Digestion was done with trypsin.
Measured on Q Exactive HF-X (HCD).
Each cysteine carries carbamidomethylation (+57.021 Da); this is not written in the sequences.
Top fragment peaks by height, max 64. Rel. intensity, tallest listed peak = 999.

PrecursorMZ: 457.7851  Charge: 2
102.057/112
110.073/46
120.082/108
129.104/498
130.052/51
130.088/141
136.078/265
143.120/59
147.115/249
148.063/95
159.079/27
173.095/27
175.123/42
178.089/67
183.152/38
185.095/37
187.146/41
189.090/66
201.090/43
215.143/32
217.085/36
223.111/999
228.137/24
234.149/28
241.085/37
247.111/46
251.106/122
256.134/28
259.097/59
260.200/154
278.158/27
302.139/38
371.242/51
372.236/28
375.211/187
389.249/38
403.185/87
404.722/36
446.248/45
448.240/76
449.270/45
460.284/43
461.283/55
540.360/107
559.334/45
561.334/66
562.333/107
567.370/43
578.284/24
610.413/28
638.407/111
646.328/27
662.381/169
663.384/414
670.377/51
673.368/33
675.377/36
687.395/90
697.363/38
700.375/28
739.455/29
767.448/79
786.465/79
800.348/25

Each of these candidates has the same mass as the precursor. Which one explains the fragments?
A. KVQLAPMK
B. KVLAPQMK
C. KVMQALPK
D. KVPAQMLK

A, that is, KVQLAPMK. Count of matched b and y ions: 8 for A, 4 for B, 3 for C and 4 for D.

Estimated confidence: almost certain
Peak identities:
  129.104 y1-H2O
  147.115 y1
  375.211 y3
  130.088 y1-NH3
  540.360 b5
  687.395 y6
  786.465 y7
  449.270 precursor-NH3²⁺
  559.334 y5
  446.248 y4
  278.158 y2